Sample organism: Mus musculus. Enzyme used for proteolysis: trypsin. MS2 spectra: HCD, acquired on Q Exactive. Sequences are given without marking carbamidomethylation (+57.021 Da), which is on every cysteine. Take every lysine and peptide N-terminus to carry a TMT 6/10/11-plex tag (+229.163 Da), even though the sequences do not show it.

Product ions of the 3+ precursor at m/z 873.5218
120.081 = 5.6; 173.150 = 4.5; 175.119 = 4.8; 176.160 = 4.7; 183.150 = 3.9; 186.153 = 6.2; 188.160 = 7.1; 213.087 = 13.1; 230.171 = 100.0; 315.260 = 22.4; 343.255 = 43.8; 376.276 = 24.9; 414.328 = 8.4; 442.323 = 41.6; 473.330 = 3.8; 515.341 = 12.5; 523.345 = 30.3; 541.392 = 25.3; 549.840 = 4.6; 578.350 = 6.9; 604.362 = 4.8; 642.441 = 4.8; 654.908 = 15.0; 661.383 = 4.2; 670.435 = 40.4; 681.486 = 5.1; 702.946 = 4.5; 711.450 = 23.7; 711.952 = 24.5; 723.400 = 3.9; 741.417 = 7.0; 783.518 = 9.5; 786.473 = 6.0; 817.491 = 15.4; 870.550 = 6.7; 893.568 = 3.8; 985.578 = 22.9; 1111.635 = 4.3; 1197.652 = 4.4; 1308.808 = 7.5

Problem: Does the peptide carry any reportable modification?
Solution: Yes: dioxidation on W14.

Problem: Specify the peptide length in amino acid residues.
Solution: 16 residues in total.

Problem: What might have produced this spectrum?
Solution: LVVEISDPDLPLKW(+31.99)FK
Match probability: 0.90
Lower-ranked matches: none

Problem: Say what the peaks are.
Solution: 230.171 intact tag; 343.255 b1; 442.323 b2; 670.435 b4; 523.345 y2; 541.392 b3; 376.276 y1; 711.952 y7^2 iso1; 711.450 y7^2; 985.578 b7; 315.260 a1; 817.491 y9^2; 654.908 y6^2; 213.087 internal-DP; 783.518 b5; 414.328 a2; 1308.808 y6; 741.417 y3; 870.550 b6; 786.473 internal-PLKW(+31.99); 120.081 F immonium; 681.486 internal-LPLK; 642.441 a4; 549.840 y4^2; 1197.652 b9; 723.400 y3-H2O; 893.568 internal-PDLPLK

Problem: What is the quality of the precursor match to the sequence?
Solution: The calculated m/z comes out at 873.5186, for an error of +3.7 ppm.

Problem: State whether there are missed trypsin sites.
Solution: Missed cleavage count: 1; located after K13.

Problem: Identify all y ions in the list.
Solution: y1, y2, y3, y4, y6, y7 and y9.

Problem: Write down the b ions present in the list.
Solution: b1, b2, b3, b4, b5, b6, b7 and b9.